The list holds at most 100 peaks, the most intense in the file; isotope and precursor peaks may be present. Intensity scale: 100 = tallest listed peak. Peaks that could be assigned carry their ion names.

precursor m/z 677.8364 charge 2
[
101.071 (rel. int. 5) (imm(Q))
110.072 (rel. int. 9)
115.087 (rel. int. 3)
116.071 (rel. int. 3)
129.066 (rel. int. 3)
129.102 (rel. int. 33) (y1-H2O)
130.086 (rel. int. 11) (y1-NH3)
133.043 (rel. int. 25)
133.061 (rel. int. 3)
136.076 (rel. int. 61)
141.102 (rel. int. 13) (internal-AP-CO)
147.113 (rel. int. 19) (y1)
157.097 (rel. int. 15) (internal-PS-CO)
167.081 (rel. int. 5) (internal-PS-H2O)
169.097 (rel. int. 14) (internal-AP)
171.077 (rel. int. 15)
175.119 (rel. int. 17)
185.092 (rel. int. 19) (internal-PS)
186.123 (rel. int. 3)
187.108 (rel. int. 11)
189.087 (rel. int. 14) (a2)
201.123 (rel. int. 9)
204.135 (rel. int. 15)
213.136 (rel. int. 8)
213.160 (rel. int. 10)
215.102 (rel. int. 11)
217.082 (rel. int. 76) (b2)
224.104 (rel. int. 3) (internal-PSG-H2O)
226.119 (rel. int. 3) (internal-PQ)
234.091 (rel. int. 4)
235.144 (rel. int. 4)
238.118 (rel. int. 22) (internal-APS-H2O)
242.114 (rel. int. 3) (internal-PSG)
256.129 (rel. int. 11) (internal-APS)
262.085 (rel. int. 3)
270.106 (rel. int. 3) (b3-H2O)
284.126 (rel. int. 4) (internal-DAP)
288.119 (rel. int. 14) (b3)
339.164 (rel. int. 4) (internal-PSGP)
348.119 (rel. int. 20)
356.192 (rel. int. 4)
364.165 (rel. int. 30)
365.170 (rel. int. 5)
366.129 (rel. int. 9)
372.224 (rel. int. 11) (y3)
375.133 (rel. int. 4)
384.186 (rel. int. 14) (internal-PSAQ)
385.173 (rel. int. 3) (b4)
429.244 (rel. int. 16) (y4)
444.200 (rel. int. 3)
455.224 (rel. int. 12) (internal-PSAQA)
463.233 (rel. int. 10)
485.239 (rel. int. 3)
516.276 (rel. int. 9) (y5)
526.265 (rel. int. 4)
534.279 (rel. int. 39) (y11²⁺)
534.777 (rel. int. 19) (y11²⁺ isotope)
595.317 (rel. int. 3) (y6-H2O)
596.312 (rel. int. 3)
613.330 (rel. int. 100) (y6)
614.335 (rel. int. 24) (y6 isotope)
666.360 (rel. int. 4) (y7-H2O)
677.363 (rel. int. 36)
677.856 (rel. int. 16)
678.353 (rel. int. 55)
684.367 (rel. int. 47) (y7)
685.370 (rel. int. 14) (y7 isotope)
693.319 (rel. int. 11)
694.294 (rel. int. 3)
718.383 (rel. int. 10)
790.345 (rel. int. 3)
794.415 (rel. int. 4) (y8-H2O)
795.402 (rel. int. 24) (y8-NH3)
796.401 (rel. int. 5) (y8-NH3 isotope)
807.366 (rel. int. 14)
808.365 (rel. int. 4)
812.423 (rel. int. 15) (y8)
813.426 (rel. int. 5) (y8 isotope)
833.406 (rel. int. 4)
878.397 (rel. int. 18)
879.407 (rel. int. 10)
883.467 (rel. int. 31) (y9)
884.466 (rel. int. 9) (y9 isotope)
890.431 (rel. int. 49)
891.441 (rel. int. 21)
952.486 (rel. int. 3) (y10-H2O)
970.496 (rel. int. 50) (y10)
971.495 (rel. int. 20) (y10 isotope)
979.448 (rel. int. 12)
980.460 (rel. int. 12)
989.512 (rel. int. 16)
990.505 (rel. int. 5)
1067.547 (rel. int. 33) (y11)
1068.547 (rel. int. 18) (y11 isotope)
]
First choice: TDAPSAQAPSGPQK
Confidence in the match: very strong
Calculated mass: 1353.6525 Da
Share of listed intensity explained: 58%
Cleavages seen: 11 of 13
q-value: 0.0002
Source protein: Tyrosine-protein kinase (DPMN_083913, A0A9D3Y9P6)
Residues: 42-55
Organism: Dreissena polymorpha
Order taken from the database: T1-D2, P12-Q13
Likely co-fragmented peptide: VDC(cam)TANTEVC(cam)GK [z=2] - y2 204.14, b2 215.10, y3 364.17, b3 375.13, y4 463.23, y6 693.32, y7 807.37, y8 878.40, y9 979.45

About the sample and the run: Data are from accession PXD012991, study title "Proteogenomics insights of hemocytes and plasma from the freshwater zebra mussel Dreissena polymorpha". The sample is from Dreissena polymorpha. Cleaved with trypsin. Instrument = Q Exactive.